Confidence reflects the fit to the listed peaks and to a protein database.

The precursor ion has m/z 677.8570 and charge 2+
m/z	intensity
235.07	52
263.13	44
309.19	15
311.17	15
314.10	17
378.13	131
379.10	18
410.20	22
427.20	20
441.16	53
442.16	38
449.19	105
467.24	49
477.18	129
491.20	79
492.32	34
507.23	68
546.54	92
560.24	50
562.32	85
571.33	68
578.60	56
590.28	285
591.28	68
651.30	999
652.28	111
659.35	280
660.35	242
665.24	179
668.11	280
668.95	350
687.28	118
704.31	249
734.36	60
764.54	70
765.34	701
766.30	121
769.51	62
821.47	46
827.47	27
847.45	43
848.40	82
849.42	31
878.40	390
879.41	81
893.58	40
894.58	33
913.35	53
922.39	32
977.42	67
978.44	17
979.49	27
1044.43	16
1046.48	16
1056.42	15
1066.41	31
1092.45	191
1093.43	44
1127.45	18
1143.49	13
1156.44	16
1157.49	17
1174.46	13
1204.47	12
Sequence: YVDVLNPSGTQR(+6) - very strong, 99%
Modifications: a heavy SILAC label on R12
Monoisotopic mass: 1353.6984 Da
Share of listed intensity explained: 66%
Bonds covered: 8 of 11
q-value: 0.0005
Protein's organism: Homo sapiens
Precursor neutral mass: 1353.699 Da
Stretches of unproven order: Y1-V2, P7-S8, Q11-R12
Matched peaks: 651.30 [y6], 765.34 [y7], 878.40 [y8], 668.95 [parent-H2O++], 590.28 [b5], 704.31 [b6], 1092.45 [y10], 378.13 [b3], 477.18 [b4], 766.30 [y7 M+1], 687.28 [b6-NH3], 652.28 [y6 M+1], 449.19 [a4 or y4-H2O], 562.32 [a5], 879.41 [y8 M+1], 591.28 [b5 M+1], 977.42 [y9], 235.07 [a2], 467.24 [y4], 263.13 [b2], 1093.43 [y10 M+1], 410.20 [y3], 379.10 [b3 M+1], 978.44 [y9 M+1], 1157.49 [b11-NH3], 1046.48 [b10], 309.19 [y2]

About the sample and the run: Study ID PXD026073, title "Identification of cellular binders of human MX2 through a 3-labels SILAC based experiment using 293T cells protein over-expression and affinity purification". The sample was obtained from Homo sapiens. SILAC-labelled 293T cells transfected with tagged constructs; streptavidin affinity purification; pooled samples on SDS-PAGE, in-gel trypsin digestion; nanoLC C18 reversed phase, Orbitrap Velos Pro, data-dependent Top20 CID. Experimental condition: strain: 293T; material: cell lysate; extract: streptavidin affinity purification. Digestion was done with trypsin. Spectrometer: LTQ Orbitrap Velos. Low-resolution MS/MS; allow 0.5 m/z on fragment masses.